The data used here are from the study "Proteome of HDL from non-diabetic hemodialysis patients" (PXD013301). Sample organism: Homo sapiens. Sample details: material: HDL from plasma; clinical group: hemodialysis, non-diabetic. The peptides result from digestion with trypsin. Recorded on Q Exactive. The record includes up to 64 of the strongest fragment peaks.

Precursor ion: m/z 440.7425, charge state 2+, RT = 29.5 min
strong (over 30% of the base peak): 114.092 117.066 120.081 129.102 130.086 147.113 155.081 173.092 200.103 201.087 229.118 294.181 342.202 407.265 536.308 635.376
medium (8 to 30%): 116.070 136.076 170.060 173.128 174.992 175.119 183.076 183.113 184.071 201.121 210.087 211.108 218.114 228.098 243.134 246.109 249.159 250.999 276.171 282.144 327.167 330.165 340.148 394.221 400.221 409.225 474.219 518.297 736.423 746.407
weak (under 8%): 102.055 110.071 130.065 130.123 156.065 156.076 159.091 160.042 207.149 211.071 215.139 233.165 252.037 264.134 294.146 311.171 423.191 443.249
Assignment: [+57.0215]-STVELFK (prob. 0.45); alternatively [+57.0215]-STVEIFK (prob. 0.45)
Leucine and isoleucine cannot be told apart here.
Fragment assignments, taking the likeliest candidate: {"y1": 147.11, "y2": 294.18, "y3": 407.27, "y4": 536.31, "y5": 635.38, "y6": 736.42, "b2": 246.11, "b4": 474.22, "y1-H2O": 129.10, "y1-NH3": 130.09, "y2-H2O": 276.17, "y4-H2O": 518.30, "b2-H2O": 228.10, "b3-H2O": 327.17, "a1": 117.07, "a2": 218.11, "internal TV-CO": 173.13, "internal TV-H2O": 183.11, "internal TV": 201.12, "internal VE-H2O": 211.11, "internal EL-CO": 215.14, "internal VE": 229.12, "internal EL": 243.13, "internal TVE": 330.17, "internal VEL": 342.20, "internal TVEL": 443.25, "immonium E": 102.06, "immonium F": 120.08}